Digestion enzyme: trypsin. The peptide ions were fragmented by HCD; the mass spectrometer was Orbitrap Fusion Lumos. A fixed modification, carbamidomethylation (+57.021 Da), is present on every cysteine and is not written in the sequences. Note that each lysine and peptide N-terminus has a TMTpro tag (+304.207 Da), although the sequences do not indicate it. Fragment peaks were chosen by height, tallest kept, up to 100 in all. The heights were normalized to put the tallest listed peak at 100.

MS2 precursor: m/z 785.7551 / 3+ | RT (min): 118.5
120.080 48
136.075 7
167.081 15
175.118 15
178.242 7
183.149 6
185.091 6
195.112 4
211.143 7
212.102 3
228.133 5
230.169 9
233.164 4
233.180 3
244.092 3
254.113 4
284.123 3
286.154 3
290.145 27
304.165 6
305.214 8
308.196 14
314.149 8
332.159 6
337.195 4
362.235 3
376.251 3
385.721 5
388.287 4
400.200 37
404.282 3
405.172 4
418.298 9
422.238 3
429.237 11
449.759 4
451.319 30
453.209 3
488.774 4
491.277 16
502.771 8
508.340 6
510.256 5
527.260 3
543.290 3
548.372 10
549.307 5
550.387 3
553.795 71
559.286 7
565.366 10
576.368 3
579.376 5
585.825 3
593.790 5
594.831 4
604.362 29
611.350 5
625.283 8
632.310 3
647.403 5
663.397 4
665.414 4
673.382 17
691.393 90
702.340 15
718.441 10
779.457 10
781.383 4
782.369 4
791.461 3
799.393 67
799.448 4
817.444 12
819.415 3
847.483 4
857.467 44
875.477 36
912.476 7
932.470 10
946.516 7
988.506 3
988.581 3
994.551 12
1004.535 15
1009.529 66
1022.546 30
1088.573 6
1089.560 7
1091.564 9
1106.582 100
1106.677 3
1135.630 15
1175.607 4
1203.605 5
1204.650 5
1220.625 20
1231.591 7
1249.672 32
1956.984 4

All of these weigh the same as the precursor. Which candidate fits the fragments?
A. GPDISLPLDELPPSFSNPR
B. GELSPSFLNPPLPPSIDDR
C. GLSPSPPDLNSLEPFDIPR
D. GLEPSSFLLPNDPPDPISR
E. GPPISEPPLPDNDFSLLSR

B; GELSPSFLNPPLPPSIDDR. Ion matches (b and y): 2 for A, 19 for B, 2 for C, 7 for D and 2 for E.

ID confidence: firm, 99%
Matched peaks: 120.08 imm. F | 167.08 int. SP-H2O | 175.12 y1 | 183.15 int. PL-CO | 185.09 int. SP | 195.11 int. PP | 211.14 int. PL | 212.10 int. NP | 228.13 int. LN | 290.15 y2 | 305.21 tag ion | 308.20 int. PPL | 314.15 int. PSF-H2O | 332.16 int. PSF | 362.24 b1 | 400.20 y7^2 | 405.17 y3 | 422.24 int. LNPP | 491.28 b2 | 510.26 int. PPSID | 553.80 y10^2 | 559.29 int. PSFLN | 576.37 a3 | 604.36 b3 | 625.28 int. PPSIDD | 663.40 a4 | 673.38 b4-H2O | 691.39 b4 | 702.34 y6 | 781.38 y7-H2O | 782.37 y7-NH3 | 799.39 y7 | 847.48 a6 | 857.47 b6-H2O | 875.48 b6 | 912.48 y8 | 988.51 y18-H2O^2 | 994.55 a7 | 1004.54 b7-H2O | 1009.53 y9 | 1022.55 b7 | 1088.57 y10-H2O | 1089.56 y10-NH3 | 1106.58 y10 | 1135.63 b8 | 1203.61 y11-NH3 | 1220.63 y11 | 1249.67 b9